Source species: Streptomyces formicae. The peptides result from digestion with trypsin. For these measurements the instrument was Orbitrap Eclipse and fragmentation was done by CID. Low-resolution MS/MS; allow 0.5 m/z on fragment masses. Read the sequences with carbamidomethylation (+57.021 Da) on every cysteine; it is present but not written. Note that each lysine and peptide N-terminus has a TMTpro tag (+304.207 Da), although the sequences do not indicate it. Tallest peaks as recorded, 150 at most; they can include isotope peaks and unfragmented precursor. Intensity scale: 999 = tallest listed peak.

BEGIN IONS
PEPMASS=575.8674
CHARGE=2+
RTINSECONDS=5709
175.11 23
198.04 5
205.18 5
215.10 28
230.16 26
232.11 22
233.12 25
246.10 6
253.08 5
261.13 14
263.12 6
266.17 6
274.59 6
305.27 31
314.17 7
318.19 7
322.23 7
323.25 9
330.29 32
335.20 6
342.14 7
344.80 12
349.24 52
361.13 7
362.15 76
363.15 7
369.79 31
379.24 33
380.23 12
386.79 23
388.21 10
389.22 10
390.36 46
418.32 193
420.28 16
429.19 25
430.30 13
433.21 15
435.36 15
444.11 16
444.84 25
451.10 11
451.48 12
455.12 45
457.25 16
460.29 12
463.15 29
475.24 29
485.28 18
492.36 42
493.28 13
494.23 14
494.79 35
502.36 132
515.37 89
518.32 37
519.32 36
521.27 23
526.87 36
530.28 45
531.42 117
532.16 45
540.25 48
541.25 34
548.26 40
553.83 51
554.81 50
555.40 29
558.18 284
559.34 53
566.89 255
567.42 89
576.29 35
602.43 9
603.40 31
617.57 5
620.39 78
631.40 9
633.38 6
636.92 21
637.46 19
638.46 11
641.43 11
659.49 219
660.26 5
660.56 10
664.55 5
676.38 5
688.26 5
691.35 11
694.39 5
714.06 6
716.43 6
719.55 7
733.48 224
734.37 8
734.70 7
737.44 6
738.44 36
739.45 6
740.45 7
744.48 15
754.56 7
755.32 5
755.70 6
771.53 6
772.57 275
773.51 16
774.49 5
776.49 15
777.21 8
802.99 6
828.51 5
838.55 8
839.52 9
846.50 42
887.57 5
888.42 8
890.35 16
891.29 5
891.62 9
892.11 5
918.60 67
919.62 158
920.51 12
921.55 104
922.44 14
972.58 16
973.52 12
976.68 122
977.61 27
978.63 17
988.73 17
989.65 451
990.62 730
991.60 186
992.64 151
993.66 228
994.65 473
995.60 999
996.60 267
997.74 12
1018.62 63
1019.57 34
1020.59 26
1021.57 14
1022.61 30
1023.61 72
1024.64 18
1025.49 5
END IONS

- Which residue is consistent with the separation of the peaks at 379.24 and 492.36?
  The distance between the peaks is 113.12, which fits the residue mass of leucine or isoleucine (L/I), 113.08.

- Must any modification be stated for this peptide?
  None to report.

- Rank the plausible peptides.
  LLQLFGR
Est. probability: 0.99
Alternatives: n/a

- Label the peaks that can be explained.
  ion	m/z
y1	175.11
y2-NH3	215.10
y2	232.11
y3	379.24
y3 M+1	380.23
a1	390.36
b1	418.32
y4	492.36
y4 M+1	493.28
b2	531.42
p-H2O(2+)	566.89
y5-NH3	603.40
y5	620.39
b3	659.49
y6	733.48
y6 M+1	734.37
b4	772.57
b4 M+1	773.51
b5	919.62
b5 M+1	920.51
b6	976.68
b6 M+1	977.61